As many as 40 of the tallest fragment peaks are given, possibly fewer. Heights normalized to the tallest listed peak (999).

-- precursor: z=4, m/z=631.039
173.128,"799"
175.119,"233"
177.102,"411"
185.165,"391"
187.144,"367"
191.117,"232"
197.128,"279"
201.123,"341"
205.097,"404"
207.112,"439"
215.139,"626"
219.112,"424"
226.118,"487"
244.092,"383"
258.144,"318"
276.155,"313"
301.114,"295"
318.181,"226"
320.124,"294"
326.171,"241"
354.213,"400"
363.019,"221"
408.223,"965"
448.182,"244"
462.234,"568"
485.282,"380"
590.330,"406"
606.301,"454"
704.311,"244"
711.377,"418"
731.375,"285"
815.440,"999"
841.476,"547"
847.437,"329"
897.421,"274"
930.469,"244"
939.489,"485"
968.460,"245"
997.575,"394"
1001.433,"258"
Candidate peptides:
1. FGDQFKDYLM[Oxidation]SNEDPQKWEK 0.99
Formula: C113H161N27O37S
Cleavages seen: 10 of 19
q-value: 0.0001
Source protein: Extracellular solute-binding protein family 1 (Cst_c26520, L7VS50)
Protein positions: 405-424
Taxon: Thermoclostridium stercorarium
Observed mass: 2520.127 Da
Residues the ladder does not order: F1-G2, F5-Y8, M10-E13, P15-Q16, E19-K20
Peak labels:
- 815.440: y6
- 408.223: y6^2+
- 462.234: y3
- 177.102: a2
- 590.330: y4
- 205.097: b2
- 354.213: int. PQK
- 258.144: y2-H2O
- 276.155: y2
- 301.114: int. GDQ
- 320.124: b3
- 1001.433: b8
- 930.469: y7
- 448.182: b4
- 704.311: y11^2+

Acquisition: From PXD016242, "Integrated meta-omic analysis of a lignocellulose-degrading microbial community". Sample conditions: organism: SEM1b microbial consortium (Ruminiclostridium thermocellum, Coprothermobacter proteolyticus, Methanothermobacter thermautotrophicus and others); material: cells from culture; medium: spruce cellulose medium; time: 18 h. The protein sample was treated with trypsin for digestion. Fragmentation: HCD; instrument: Q Exactive.